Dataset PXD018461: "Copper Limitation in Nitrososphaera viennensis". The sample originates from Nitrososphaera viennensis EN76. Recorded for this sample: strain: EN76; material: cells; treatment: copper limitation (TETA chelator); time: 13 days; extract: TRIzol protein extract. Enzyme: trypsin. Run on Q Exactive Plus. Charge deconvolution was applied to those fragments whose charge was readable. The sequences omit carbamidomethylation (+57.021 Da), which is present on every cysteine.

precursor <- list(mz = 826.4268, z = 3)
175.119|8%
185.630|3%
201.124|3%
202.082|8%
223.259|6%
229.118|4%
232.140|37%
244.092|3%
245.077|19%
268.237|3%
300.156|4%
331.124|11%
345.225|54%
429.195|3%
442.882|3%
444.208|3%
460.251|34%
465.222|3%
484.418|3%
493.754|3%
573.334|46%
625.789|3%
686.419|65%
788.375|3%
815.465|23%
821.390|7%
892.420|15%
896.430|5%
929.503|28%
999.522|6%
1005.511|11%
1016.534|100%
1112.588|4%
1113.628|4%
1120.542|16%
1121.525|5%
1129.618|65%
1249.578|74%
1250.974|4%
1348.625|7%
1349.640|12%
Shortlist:
* KAPTYMEALDEVLSNEILDIGR (0.99)
Theoretical neutral mass: 2476.2519 Da; Explained intensity: 92%; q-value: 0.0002; Source protein: NFACT RNA-binding domain-containing protein (NVIE_022860, A0A060HSU3); Protein's organism: Nitrososphaera viennensis; Measured neutral mass: 2476.259 Da; Residues the ladder does not order: K1-E7
Ion assignments:
175.119 → y1+
232.140 → y2+
345.225 → y3+
460.251 → y4+
573.334 → y5+
686.419 → y6+
815.465 → y7+
929.503 → y8+
1016.534 → y9+
1129.618 → y10+
821.390 → b7+
892.420 → b8+
1005.511 → b9+
1120.542 → b10+
1249.578 → b11+
1348.625 → b12+
896.430 → b16++
999.522 → y9-NH3+
1112.588 → y10-NH3+
201.124 → internal-LS
202.082 → internal-SN
229.118 → internal-LD
244.092 → internal-NE
245.077 → internal-DE
300.156 → internal-ALD
331.124 → internal-SNE
429.195 → internal-EALD
444.208 → internal-LSNE